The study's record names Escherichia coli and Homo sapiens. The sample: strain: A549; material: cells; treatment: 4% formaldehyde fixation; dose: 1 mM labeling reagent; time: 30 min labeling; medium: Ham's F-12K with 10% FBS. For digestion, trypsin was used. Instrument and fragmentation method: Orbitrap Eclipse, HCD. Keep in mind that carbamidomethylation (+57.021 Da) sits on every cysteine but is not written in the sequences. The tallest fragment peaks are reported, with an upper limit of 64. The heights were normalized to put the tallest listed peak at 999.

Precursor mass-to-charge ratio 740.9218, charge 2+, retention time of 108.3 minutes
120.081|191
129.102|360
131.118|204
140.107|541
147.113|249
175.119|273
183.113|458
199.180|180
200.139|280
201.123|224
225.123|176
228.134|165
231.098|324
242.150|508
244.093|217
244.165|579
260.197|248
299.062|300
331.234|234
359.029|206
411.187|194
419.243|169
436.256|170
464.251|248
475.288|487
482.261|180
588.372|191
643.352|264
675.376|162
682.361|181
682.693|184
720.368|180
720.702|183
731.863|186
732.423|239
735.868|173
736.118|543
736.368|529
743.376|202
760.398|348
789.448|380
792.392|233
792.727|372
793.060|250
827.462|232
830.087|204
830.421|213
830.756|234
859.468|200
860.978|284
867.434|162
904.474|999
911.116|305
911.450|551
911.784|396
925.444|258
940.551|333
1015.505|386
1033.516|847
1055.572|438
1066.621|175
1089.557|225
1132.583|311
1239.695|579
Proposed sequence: IQK(+56.03)DINELNLPK
Confidence: 90%
Other contenders: none
Modifications: propionylation on K3; Chemical formula: C66H113N17O21; Error: -0.4 ppm; Share of listed intensity explained: 19%; Bond coverage: 6 of 11; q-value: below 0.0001; Source protein: NEDD8-conjugating enzyme Ubc12 (UBE2M, P61081); Residues: 34-45; Stretches of unproven order: I1-Q2, N6-L10
Fragment annotation:
120.081|191 none
129.102|360 y1-H2O
131.118|204 none
140.107|541 none
147.113|249 y1
175.119|273 none
183.113|458 none
199.180|180 none
200.139|280 none
201.123|224 none
225.123|176 b2-NH3
228.134|165 none
231.098|324 none
242.150|508 b2
244.093|217 none
244.165|579 y2
260.197|248 none
299.062|300 none
331.234|234 none
359.029|206 none
411.187|194 none
419.243|169 none
436.256|170 none
464.251|248 none
475.288|487 none
482.261|180 none
588.372|191 none
643.352|264 none
675.376|162 y11-H2O++
682.361|181 none
682.693|184 none
720.368|180 none
720.702|183 none
731.863|186 none
732.423|239 none
735.868|173 none
736.118|543 none
736.368|529 none
743.376|202 none
760.398|348 none
789.448|380 none
792.392|233 none
792.727|372 none
793.060|250 none
827.462|232 y7
830.087|204 none
830.421|213 none
830.756|234 none
859.468|200 none
860.978|284 none
867.434|162 none
904.474|999 none
911.116|305 none
911.450|551 none
911.784|396 none
925.444|258 none
940.551|333 y8
1015.505|386 none
1033.516|847 none
1055.572|438 y9
1066.621|175 none
1089.557|225 none
1132.583|311 none
1239.695|579 y10